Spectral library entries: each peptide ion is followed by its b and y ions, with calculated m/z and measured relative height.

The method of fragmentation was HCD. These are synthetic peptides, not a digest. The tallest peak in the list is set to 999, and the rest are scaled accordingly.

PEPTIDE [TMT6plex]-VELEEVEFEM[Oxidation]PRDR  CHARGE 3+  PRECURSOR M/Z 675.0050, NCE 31
```
175.1190/769 [y1]
272.1535/140 [y4++]
290.1459/80 [y2]
329.2386/170 [b1]
345.6712/260 [y5++]
410.1925/20 [y6++]
458.2812/220 [b2]
483.7267/310 [y7++]
543.2997/90 [y4]
548.2480/30 [y8++]
571.3653/200 [b3]
597.7822/150 [y9++]
662.3035/90 [y10++]
690.3351/20 [y5]
700.4079/500 [b4]
783.3669/90 [y12++]
819.3777/20 [y6]
829.4504/999 [b5]
847.8881/110 [y13++]
867.4345/20 [b12++]
924.9480/440 [b13++]
928.5189/380 [b6]
966.4462/30 [y7]
1057.5615/629 [b7]
1095.4888/20 [y8]
1204.6299/90 [b8]
1333.6725/220 [b9]
```

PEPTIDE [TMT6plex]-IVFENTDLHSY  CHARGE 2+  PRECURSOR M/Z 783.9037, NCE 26
```
269.1132/20 [y2]
343.2543/120 [b1]
406.1721/340 [y3]
442.3227/90 [b2]
519.2562/190 [y4]
589.3911/50 [b3]
634.2831/20 [y5]
649.8508/999 [b9++]
693.3668/799 [b10++]
718.4337/110 [b4]
735.3308/10 [y6]
832.4766/70 [b5]
849.3737/30 [y7]
933.5243/50 [b6]
978.4163/10 [y8]
1048.5513/819 [b7]
1125.4847/30 [y9]
1161.6353/929 [b8]
1224.5531/50 [y10]
1298.6942/10 [b9]
```

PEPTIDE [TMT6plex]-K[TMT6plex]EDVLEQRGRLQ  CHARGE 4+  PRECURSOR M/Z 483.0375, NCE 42
```
147.0764/70 [y1]
260.1605/30 [y2]
294.2177/30 [b1++]
315.1957/110 [y5++]
358.7390/60 [b2++]
379.2250/190 [y6++]
416.2525/999 [b3++]
465.7867/230 [b4++]
473.2831/100 [y4]
486.2890/30 [b8+++]
505.2961/30 [b9+++]
522.3287/110 [b5++]
549.8226/90 [y9++]
586.8500/90 [b6++]
607.3360/10 [y10++]
650.8793/10 [b7++]
671.8573/10 [y11++]
831.4976/10 [b3]
```

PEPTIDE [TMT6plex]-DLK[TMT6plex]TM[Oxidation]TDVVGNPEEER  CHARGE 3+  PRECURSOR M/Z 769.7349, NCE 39
```
175.1190/999 [y1]
304.1616/842 [y2]
330.1534/39 [y5++]
345.1971/783 [b1]
408.2732/235 [b3++]
433.2041/372 [y3]
458.2812/333 [b2]
458.7970/274 [b4++]
532.3148/59 [b5++]
562.2467/39 [y4]
582.8386/20 [b6++]
640.3521/450 [b7++]
659.2995/490 [y5]
689.8862/157 [b8++]
739.4205/59 [b9++]
767.9312/39 [b10++]
773.3424/78 [y6]
815.5391/59 [b3]
824.9526/59 [b11++]
830.3639/509 [y7]
929.4323/274 [y8]
1028.5007/431 [y9]
1067.0430/39 [b15++]
1143.5277/176 [y10]
1244.5753/78 [y11]
```

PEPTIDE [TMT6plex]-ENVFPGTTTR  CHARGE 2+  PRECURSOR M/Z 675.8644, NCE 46
```
175.1190/460 [y1]
276.1666/110 [y2]
359.2128/440 [b1]
377.2143/50 [y3]
390.2060/30 [y7++]
473.2557/999 [b2]
478.2620/30 [y4]
535.2834/50 [y5]
572.3242/649 [b3]
632.3362/180 [y6]
719.3926/270 [b4]
779.4046/70 [y7]
816.4453/10 [b5]
873.4668/40 [b6]
878.4730/30 [y8]
974.5145/10 [b7]
992.5160/50 [y9]
```